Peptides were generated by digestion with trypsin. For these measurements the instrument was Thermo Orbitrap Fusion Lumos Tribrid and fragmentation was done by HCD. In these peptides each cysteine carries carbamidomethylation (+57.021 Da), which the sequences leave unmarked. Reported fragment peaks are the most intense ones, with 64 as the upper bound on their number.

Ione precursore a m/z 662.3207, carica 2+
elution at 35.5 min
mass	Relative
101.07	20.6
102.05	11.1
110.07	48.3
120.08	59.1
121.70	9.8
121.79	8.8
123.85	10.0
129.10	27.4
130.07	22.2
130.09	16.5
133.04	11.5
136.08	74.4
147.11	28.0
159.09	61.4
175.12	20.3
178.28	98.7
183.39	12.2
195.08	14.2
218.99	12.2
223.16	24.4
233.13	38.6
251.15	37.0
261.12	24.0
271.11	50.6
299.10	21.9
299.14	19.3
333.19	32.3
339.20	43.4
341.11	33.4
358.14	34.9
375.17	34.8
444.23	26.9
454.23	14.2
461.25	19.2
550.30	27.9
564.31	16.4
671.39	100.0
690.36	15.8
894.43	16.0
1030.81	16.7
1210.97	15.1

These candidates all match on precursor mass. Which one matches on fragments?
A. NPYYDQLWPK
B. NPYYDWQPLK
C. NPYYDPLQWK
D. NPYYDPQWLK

C

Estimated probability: 0.99
What each peak is: 147.11 is y1, 333.19 is y2, 461.25 is y3, 671.39 is y5, 375.17 is b3, 129.10 is y1-H2O, 130.09 is y1-NH3, 444.23 is y3-NH3, 195.08 is b2-NH3, 358.14 is b3-NH3, 339.20 is PLQ internal, 454.23 is DPLQ internal, 101.07 is imm Q, 136.08 is imm Y, 159.09 is imm W